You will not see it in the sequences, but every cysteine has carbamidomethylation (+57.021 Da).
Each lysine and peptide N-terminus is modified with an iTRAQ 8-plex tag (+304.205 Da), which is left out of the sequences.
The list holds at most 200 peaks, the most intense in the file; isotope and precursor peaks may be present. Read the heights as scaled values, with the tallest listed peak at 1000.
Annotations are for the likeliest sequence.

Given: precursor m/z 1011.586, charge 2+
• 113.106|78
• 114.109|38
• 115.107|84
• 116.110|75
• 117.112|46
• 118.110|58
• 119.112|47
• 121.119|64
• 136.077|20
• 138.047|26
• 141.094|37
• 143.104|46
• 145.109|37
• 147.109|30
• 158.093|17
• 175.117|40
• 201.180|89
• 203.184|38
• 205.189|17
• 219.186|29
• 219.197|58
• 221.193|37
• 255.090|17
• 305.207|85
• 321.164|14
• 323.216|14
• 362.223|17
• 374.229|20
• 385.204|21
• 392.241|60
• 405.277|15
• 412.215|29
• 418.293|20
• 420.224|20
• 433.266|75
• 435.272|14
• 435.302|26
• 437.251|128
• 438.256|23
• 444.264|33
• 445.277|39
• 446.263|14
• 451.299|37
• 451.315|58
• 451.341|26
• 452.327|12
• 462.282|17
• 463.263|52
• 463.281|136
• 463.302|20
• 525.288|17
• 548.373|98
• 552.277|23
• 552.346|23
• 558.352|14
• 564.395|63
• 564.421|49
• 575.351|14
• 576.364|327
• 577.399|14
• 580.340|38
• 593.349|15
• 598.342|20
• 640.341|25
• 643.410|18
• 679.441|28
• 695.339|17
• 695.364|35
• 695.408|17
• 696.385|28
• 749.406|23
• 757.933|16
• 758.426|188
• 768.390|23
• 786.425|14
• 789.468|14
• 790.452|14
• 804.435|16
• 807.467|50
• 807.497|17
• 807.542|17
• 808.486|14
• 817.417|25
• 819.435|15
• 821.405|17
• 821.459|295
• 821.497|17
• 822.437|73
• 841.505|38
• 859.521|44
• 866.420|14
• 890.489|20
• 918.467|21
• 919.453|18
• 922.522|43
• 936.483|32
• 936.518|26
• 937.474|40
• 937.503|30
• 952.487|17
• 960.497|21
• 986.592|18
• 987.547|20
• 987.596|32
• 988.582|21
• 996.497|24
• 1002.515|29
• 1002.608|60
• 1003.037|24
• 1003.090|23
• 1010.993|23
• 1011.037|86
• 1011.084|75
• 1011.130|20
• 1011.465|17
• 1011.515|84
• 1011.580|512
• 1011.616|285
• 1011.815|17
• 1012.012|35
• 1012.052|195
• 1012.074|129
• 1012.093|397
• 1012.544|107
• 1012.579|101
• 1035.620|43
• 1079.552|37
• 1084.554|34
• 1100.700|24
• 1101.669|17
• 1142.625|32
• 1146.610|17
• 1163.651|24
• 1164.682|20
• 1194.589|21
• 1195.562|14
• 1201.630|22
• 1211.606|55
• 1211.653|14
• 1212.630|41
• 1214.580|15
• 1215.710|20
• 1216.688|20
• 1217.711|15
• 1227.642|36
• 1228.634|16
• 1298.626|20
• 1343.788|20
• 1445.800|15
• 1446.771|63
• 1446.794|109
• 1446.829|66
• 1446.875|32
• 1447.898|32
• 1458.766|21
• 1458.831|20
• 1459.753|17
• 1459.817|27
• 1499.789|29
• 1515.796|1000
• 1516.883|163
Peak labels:
y1	451.32
y2	564.40
y3	679.44
y4	807.50
y5	922.52
y7	1163.65
y10	1446.79
b1	392.24
b2	463.28
b3	576.36
b6	859.52
b7	987.60
b9	1215.71
b11	1458.77
y4-H2O	789.47
y4-NH3	790.45
y7-NH3	1146.61
y12-NH3(2+)	807.47
b2-H2O	445.28
b3-H2O	558.35
b6-H2O	841.51
a3	548.37
precursor-NH3(2+)	1003.09
precursor(2+)	1011.58
internal PSVQ	412.22
tag reporter	113.11
tag reporter	114.11
tag reporter	115.11
tag reporter	116.11
tag reporter	117.11
tag reporter	118.11
tag reporter	119.11
tag reporter	121.12
ID: SALPSVQIDQDLK (firm)
Elemental formula: C75[13C]14H152N22[15N]2O28; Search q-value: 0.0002; Organism: Arachis hypogaea

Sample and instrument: The biological material was derived from Arachis hypogaea. Proteomic identification and quantitation of peanut shells under different treatment conditions. Samples were iTRAQ-labelled, pooled into two multiplexed sets, and each set was separated into high-pH reversed-phase fractions analysed by LC-MS/MS. Conditions of this sample: run type: fraction series; material: shell; extract: high-pH reversed-phase peptide fraction; itraq channels: mixed treatment conditions. The digest was prepared with trypsin. Which instrument? TripleTOF 5600.